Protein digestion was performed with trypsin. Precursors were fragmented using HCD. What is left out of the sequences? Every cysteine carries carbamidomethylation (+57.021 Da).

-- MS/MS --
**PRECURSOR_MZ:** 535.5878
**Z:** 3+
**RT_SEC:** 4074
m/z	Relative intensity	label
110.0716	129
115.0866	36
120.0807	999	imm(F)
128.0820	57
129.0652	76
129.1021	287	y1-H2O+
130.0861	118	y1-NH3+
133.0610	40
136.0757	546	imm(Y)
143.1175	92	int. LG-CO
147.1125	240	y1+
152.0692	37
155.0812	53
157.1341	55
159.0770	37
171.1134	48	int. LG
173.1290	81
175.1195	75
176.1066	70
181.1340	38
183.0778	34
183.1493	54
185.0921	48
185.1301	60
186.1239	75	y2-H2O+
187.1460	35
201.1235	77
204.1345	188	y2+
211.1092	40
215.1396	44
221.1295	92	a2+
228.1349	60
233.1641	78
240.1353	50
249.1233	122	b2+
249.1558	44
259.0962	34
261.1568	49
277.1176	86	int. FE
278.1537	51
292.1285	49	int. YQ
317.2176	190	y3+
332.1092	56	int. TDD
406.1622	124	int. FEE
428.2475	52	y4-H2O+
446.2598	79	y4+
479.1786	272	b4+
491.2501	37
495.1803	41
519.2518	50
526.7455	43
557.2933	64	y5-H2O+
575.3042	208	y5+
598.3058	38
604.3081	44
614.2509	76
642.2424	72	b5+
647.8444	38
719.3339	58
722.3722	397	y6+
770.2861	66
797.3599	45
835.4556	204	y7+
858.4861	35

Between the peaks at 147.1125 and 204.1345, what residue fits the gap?
It works out to 57.0220, which fits glycine (G) (residue mass 57.0215).

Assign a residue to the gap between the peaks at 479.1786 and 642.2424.
With a residue mass of 163.0633, tyrosine (Y) matches the gap of 163.0638.

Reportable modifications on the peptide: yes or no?
No, nothing to report.

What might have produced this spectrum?
FTDDYQLFEELGK
P(correct): 99%

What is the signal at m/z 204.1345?
The identity of the m/z 204.1345 peak is y2+: the last 2 residues (GK), charge 1+.

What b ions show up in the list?
b2, b4 and b5.